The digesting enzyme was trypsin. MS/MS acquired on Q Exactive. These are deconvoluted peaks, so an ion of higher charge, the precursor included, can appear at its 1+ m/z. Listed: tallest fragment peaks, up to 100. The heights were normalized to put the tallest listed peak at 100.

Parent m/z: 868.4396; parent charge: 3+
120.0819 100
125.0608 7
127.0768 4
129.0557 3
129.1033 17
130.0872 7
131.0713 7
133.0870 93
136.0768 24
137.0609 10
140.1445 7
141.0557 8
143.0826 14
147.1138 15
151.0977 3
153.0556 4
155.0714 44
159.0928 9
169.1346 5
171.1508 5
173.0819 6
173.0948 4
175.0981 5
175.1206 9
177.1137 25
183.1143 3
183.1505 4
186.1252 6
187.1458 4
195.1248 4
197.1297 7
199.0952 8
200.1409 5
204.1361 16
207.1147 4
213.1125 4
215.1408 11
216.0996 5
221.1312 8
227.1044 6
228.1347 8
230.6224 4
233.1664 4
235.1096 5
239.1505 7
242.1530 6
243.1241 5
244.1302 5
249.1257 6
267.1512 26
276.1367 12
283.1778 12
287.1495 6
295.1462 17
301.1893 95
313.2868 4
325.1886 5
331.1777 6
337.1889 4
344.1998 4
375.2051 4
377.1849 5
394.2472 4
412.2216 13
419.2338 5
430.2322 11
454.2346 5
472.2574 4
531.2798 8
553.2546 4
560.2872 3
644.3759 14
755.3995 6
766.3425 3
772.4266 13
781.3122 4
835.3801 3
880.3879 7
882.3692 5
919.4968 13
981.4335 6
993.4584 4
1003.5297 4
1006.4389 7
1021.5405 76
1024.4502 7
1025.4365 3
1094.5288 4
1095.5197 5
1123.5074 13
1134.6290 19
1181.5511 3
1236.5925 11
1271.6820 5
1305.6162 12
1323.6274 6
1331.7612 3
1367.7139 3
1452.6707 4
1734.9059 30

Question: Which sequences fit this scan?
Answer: AATGGLADDHDVLSFLTFQLTEPGK
Probability correct: 99%

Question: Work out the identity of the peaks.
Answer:
120.0819 immonium F
129.1033 y1-H2O
130.0872 y1-NH3
143.0826 b2
147.1138 y1
151.0977 y3²⁺
186.1252 y2-H2O
204.1361 y2
216.0996 int(TGG)
228.1347 int(GGL)
242.1530 int(GLA)
244.1302 b3
283.1778 y3-H2O
301.1893 y3
377.1849 int(TFQ)
412.2216 y4-H2O
430.2322 y4
531.2798 y5
553.2546 b12-H2O²⁺
755.3995 y7-NH3
772.4266 y7
919.4968 y8
1006.4389 b11-H2O
1024.4502 b11
1095.5197 a12
1123.5074 b12
1236.5925 b13
1305.6162 b14-H2O
1323.6274 b14
1367.7139 y12
1452.6707 b15-H2O

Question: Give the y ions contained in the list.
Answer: y1, y2, y3, y4, y5, y7, y8 and y12.

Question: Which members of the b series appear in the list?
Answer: b2, b3, b11, b12, b13 and b14.